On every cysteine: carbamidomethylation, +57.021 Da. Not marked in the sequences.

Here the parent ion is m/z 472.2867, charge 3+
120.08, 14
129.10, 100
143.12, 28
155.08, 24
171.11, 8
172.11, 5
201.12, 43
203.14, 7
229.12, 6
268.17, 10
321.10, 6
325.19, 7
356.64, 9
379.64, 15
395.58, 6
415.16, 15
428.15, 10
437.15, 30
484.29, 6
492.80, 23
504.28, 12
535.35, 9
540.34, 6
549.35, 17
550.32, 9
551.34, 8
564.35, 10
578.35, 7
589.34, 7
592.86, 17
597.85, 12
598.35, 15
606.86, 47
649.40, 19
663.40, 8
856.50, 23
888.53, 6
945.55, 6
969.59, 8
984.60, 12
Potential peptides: {"DLKFKKQPGIGIA": "almost certain"}
Modified residues: none | Molecular formula: C66H111N17O17 | Calculated monoisotopic mass: 1413.8344 Da | Precursor error: +2.7 ppm | Matched intensity: 32% | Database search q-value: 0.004 | Measured neutral mass: 1413.838 Da
Annotation: 120.08 [imm(F)] | 201.12 [a2] | 203.14 [y2] | 229.12 [b2] | 268.17 [internal PGI] | 325.19 [internal PGIG] | 484.29 [b8-H2O 2+] | 504.28 [b4] | 578.35 [b10 2+] | 597.85 [b11-H2O 2+] | 598.35 [b11-NH3 2+] | 606.86 [b11 2+] | 663.40 [b12 2+] | 888.53 [b7]

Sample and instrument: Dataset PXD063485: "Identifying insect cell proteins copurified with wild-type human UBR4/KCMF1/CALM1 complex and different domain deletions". The biological material was derived from Trichoplusia ni. Sample details: strain: High Five cells; material: purified recombinant human UBR4/KCMF1/CALM1 complex with copurified insect proteins; extract: HisTrap affinity and size-exclusion purification. Digestion was done with Asp-N. Acquisition details: instrument Orbitrap Exploris 480, fragmentation HCD.